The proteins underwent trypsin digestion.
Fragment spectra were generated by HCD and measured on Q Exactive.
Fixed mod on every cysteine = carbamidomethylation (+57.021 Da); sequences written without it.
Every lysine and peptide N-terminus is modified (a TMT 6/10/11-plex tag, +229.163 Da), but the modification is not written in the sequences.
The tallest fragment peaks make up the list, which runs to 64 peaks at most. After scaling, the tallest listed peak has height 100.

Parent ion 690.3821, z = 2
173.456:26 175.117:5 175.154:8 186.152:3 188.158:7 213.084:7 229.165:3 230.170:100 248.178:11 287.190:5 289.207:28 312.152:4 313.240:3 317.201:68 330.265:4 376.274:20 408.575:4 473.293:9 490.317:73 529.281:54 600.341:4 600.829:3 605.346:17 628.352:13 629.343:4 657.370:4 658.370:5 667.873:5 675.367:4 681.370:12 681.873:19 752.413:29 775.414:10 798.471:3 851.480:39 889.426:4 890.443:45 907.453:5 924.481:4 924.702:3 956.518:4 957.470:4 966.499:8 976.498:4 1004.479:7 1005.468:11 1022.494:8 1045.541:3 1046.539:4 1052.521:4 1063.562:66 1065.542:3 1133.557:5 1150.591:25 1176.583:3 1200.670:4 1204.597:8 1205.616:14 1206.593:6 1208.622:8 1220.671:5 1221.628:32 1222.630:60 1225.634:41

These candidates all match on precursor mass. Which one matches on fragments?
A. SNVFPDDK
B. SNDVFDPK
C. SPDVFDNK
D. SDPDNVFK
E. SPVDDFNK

Answer: C

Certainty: 99%
Peaks accounted for: y(1) (376.274), y(2) (490.317), y(3) (605.346), y(4) (752.413), y(5) (851.480), y(6) (966.499), y(7) (1063.562), b(1) (317.201), b(3) (529.281), b(4) (628.352), b(5) (775.414), b(6) (890.443), b(7) (1004.479), y(2)-17 (473.293), y(7)-18 (1045.541), y(7)-17 (1046.539), a(1) (289.207), parent-18^2+ (681.370), parent-17^2+ (681.873), internal PD (213.084), internal PDV (312.152), intact tag (230.170)